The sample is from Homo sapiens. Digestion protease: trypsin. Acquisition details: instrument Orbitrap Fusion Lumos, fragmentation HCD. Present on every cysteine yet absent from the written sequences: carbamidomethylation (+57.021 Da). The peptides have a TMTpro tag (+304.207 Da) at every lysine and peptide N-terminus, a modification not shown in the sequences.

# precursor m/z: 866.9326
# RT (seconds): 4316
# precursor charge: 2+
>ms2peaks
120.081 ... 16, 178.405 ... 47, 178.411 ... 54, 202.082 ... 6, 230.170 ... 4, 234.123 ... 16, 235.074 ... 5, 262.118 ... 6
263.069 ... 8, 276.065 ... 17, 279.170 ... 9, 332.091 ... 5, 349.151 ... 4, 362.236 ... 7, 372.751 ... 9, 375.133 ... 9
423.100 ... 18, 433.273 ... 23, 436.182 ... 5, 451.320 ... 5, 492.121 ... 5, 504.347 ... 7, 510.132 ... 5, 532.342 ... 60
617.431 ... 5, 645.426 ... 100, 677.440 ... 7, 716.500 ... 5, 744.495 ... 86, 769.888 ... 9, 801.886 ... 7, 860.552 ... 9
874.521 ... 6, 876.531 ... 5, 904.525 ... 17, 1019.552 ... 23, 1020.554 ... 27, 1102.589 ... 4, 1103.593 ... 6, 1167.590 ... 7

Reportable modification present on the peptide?
Yes, list oxidation on M8.

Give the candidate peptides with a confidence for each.
GAVLVCDM(ox)SSNFL
How sure: 0.99

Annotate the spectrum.
279.170 -> y2 +FL | 362.236 -> b1 +G | 433.273 -> b2 +A | 532.342 -> b3 +V | 645.426 -> b4 +L | 744.495 -> b5 +V | 904.525 -> b6 +C | 1019.552 -> b7 +D | 1102.589 -> b8-CH4SO | 504.347 -> a3 | 617.431 -> a4 | 716.500 -> a5 | 876.531 -> a6 | 202.082 -> int SN | 234.123 -> int NF-CO | 235.074 -> int M(ox)S | 262.118 -> int NF | 263.069 -> int DM(ox) | 276.065 -> int CD | 349.151 -> int SNF | 375.133 -> int VCD | 423.100 -> int CDM(ox) | 436.182 -> int SSNF | 510.132 -> int CDM(ox)S | 120.081 -> F immonium | 1020.554 -> b7 13C